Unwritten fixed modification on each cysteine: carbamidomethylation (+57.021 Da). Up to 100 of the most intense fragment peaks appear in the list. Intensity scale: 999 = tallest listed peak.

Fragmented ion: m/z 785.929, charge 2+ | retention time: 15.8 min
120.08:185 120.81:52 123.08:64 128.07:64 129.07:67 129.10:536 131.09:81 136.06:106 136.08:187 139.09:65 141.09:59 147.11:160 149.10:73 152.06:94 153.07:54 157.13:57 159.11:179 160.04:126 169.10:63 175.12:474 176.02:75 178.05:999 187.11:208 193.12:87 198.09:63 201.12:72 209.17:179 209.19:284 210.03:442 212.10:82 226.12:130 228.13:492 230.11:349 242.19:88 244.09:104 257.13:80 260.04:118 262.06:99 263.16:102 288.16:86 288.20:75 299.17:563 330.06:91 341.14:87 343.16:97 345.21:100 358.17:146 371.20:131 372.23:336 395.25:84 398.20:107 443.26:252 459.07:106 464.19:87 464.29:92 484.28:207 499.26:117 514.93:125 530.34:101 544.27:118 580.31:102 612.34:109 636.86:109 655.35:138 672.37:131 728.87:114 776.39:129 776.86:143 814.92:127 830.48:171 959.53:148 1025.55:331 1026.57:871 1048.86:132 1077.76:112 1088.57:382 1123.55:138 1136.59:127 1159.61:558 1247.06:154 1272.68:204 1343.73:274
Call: VQALAEETAQNLKR 99%
Mods: none
Formula: C66H115N21O23
Explained intensity: 26%
Bond coverage: 8 of 13
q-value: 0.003
From protein: Exocyst complex component 8 (Exoc8, Q6PGF7)
Protein's organism: Mus musculus
Fragment matches:
| m/z | ion |
|---|---|
| 175.12 | y(1) |
| 530.34 | y(4) |
| 830.48 | y(7) |
| 959.53 | y(8) |
| 1088.57 | y(9) |
| 1159.61 | y(10) |
| 580.31 | y(10)^2+ |
| 1272.68 | y(11) |
| 636.86 | y(11)^2+ |
| 1343.73 | y(12) |
| 672.37 | y(12)^2+ |
| 228.13 | b(2) |
| 299.17 | b(3) |
| 612.34 | b(6) |

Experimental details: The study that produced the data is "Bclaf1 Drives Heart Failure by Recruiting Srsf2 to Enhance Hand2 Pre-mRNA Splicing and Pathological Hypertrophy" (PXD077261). Species sampled: Mus musculus. The study examines how Bclaf1 drives pathological cardiac hypertrophy and heart failure with reduced ejection fraction in mice, acting with the splicing factor Srsf2 on Hand2 pre-mRNA splicing. The two mass spectrometry runs are in-gel digests of stained protein bands, likely from a pull-down used to identify Bclaf1 interaction partners. Stained gel bands destained, reduced with DTT, alkylated with IAM, in-gel trypsin digestion, C18 desalting. Experimental condition: extract: gel band, in-gel tryptic digest. The digesting enzyme was trypsin. Fragmentation was carried out by HCD, with Q Exactive as the instrument.